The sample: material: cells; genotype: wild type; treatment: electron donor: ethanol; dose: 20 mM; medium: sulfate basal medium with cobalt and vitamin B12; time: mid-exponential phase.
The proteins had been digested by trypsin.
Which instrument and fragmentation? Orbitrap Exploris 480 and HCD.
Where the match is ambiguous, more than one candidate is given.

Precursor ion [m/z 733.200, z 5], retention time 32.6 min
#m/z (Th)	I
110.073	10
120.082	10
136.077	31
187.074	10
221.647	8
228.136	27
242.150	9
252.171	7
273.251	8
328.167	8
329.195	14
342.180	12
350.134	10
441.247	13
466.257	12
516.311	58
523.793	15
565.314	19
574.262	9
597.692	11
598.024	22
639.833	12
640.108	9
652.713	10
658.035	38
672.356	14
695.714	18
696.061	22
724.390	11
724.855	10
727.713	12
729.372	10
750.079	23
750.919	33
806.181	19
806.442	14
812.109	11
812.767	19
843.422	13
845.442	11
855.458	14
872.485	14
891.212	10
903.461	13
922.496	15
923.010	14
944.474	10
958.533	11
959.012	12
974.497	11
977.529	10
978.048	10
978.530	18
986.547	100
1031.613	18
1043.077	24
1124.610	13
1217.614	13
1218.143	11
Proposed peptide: LNNVPAHAGLAAVDAYIGATELPKEDPLNKIHPGR (90%)
PTMs: none
Explained intensity: 57%
Cleavages seen: 14 of 34
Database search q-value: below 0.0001
Measured neutral mass: 3660.964 Da
Order taken from the database: L1-N2, P5-A12, G18-A19, T20-L22, P23-D26, P27-I31, P33-R35
Peak assignments:
  110.073 imm(H)
  136.077 imm(Y)
  187.074 int. DA
  228.136 b2
  242.150 int. AGL
  329.195 y3
  342.180 b3
  350.134 int. DAY
  441.247 b4
  466.257 y4
  516.311 y9^2
  565.314 b12^2
  658.035 y18^3
  672.356 b14^2
  695.714 y19^3
  729.372 b7-17
  750.079 y20^3
  750.919 y13^2
  812.109 y22^3
  922.496 y16^2
  977.529 y18-18^2
  986.547 y18^2
  1031.613 y9
  1043.077 y19^2
  1124.610 y20^2